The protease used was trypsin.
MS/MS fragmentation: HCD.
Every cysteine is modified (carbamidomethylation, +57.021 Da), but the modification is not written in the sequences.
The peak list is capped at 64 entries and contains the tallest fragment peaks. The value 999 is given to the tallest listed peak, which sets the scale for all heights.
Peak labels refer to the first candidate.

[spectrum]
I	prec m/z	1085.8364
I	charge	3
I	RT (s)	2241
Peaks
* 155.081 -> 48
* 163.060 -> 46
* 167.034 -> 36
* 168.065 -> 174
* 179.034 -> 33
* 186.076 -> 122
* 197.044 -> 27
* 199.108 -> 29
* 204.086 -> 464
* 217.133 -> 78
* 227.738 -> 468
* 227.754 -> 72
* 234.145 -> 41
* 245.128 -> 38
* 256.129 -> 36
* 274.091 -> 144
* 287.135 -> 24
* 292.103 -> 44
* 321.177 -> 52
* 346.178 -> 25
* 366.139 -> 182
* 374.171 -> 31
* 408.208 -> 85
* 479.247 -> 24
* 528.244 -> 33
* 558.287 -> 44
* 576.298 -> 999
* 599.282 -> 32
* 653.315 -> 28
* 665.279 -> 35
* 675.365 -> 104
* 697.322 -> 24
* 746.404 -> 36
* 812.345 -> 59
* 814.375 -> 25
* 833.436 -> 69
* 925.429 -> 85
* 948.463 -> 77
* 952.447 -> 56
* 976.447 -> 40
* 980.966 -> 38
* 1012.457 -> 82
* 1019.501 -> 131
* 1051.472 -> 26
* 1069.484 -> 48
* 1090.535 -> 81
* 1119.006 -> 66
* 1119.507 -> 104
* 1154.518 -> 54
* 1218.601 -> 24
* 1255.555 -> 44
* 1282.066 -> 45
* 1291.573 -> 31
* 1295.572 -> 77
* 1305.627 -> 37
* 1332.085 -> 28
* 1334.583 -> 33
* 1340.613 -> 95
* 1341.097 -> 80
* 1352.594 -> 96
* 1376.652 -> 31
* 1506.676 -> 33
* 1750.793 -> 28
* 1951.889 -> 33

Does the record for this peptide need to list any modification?
The answer is no.

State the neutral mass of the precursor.
By the relation M = (m/z − 1.00728) × 3, M is 3254.487 Da.

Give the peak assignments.
y2 +SK 234.15, y3 +S 321.18, y4 +S 408.21, y5 +A 479.25, y6 +P 576.30, y7 +V 675.37, y8 +A 746.40, y9 +S 833.44, y10 +D 948.46, y11 +A 1019.50, y12 +A 1090.54, y13 +Q 1218.60, y14 +S 1305.63, y14^2+ 653.32, y15 +A 1376.65, y20^2+ 952.45, y21^2+ +G 980.97, b2 +FP 245.13, b3 +T 346.18, b6 +STY 697.32, b7 +D 812.35, b8 +L 925.43, b9 +S 1012.46, b10 +G 1069.48, b12 +PE 1295.57, b13 +G 1352.59, b15 +PG 1506.68, b17 +PF 1750.79, y6-H2O 558.29, b10-H2O 1051.47, b13-H2O 1334.58, a2 217.13, internal-GP 155.08, internal-PT 199.11, internal-PAS 256.13, internal-ASQ 287.14, internal-PFE 374.17, internal-PGPFE 528.24, internal-PGPFEA 599.28, internal-PTSTYD 665.28

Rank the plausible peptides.
FPTSTYDLSGPEGPGPFEASQAADSAVPASSSK [firm]

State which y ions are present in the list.
y2, y3, y4, y5, y6, y7, y8, y9, y10, y11, y12, y13, y14, y15, y20 and y21.

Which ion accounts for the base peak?
The signal at m/z 576.298 corresponds to y6, namely the last 6 residues (PASSSK), charge 1+.

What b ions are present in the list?
b2, b3, b6, b7, b8, b9, b10, b12, b13, b15 and b17.